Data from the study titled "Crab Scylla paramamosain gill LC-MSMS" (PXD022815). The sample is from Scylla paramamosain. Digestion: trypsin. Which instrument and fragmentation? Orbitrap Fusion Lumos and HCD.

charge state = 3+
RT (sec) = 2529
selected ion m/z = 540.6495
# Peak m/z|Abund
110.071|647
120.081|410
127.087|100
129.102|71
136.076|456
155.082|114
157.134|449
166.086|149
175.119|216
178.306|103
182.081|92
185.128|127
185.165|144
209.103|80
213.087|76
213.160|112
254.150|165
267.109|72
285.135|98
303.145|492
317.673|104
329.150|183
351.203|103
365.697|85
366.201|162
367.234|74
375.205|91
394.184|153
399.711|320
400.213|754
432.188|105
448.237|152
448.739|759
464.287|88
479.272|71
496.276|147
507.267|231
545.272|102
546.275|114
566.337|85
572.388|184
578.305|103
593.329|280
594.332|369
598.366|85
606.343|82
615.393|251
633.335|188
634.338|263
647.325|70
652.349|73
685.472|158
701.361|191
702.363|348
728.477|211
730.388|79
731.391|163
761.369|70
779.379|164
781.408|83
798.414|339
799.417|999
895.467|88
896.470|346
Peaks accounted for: y1+ +R = 175.119; y5+ = 615.393; y6+ +I = 728.477; b2+ +HA = 209.103; b5+ +GGA = 394.184; b6+ +I = 507.267; b7+ +A = 578.305; b9+ +SN = 779.379; y5-NH3+ = 598.366; b8-H2O+ = 647.325; b9-H2O+ = 761.369; a6+ = 479.272; imm. H = 110.071
Candidates, best first:
- HAGGAIASNIIGK[Carbamyl]IVR | 0.90
Elemental formula: C70H122N24O20; Mass error: -0.0 ppm; Neutral mass: 1618.927 Da; Order taken from the database: H1-A2, G3-A5, S8-N9, G12-V15